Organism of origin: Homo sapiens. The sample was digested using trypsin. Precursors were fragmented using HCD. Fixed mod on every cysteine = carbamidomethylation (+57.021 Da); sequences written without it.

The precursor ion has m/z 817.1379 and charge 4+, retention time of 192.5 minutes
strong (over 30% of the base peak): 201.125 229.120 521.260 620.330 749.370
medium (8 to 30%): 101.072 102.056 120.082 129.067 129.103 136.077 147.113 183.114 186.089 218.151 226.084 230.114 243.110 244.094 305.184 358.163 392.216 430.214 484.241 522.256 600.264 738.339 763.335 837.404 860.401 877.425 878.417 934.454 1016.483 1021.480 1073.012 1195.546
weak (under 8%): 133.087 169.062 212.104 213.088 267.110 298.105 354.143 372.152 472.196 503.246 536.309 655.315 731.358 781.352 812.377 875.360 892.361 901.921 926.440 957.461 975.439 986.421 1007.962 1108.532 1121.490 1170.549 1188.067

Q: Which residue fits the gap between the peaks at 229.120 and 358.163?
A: It works out to 129.043, which fits glutamate (E) (residue mass 129.043).

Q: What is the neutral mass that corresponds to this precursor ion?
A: 3264.522 Da. Working: subtract the proton mass 1.00728 from the m/z, then multiply by 4.

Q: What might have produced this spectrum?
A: DIENQYETQITQIEHEVSSSGQEVQ[+0.9840]SSAK
How sure: almost certain, 99%

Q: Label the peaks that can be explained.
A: 147.113: y1, 218.151: y2, 305.184: y3, 392.216: y4, 521.260: y5, 620.330: y6, 749.370: y7, 877.425: y8, 934.454: y9, 1021.480: y10, 1108.532: y11, 1195.546: y12, 901.921: y17(2+), 1016.483: y19(2+), 1073.012: y20(2+), 229.120: b2, 358.163: b3, 600.264: b5, 763.335: b6, 892.361: b7, 1121.490: b9, 129.103: y1-H2O, 503.246: y5-H2O, 731.358: y7-H2O, 860.401: y8-NH3, 430.214: y8-H2O(2+), 1007.962: y19-NH3(2+), 875.360: b7-NH3, 201.125: a2, 186.089: internal-GQ, 212.104: internal-TQ-H2O, 226.084: internal-EN-H2O, 230.114: internal-TQ, 243.110: internal-NQ, 244.094: internal-EN, 267.110: internal-EH, 354.143: internal-ENQ-H2O, 372.152: internal-ENQ, 101.072: Q immonium, 102.056: E immonium, 136.077: Y immonium

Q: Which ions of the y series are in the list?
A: y1, y2, y3, y4, y5, y6, y7, y8, y9, y10, y11, y12, y17, y19 and y20.

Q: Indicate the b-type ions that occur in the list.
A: b2, b3, b5, b6, b7 and b9.